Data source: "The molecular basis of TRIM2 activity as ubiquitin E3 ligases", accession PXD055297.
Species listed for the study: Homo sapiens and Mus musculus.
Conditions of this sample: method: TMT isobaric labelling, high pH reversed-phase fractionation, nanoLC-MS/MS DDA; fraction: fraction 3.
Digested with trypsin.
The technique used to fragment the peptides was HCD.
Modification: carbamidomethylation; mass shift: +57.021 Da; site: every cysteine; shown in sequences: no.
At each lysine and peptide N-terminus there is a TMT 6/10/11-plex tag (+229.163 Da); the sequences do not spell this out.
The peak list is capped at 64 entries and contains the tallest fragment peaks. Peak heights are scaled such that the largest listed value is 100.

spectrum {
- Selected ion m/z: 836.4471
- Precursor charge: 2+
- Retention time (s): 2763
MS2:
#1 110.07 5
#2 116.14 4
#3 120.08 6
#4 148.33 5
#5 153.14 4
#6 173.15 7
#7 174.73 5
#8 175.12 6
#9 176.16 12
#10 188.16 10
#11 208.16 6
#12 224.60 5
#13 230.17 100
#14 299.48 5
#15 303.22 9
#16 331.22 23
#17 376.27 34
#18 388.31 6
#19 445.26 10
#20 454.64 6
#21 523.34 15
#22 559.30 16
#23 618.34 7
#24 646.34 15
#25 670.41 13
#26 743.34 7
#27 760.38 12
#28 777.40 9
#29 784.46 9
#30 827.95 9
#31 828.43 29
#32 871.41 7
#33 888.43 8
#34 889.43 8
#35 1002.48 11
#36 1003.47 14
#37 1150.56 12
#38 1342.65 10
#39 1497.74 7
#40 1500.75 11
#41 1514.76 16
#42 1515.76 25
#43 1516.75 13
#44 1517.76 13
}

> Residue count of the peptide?
Number of residues: 10.

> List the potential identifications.
* TNNSNQNFFK	near certain, 99%

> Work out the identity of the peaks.
Imm-F: 120.08
cleaved tag: 230.17
a1+: 303.22
b1+: 331.22
y1+: 376.27
b2+: 445.26
y2+: 523.34
b3+: 559.30
a4+: 618.34
b4+: 646.34
y3+: 670.41
b5-NH3+: 743.34
b5+: 760.38
y4+: 784.46
b6-NH3+: 871.41
b6+: 888.43
b6+ iso1: 889.43
b7+: 1002.48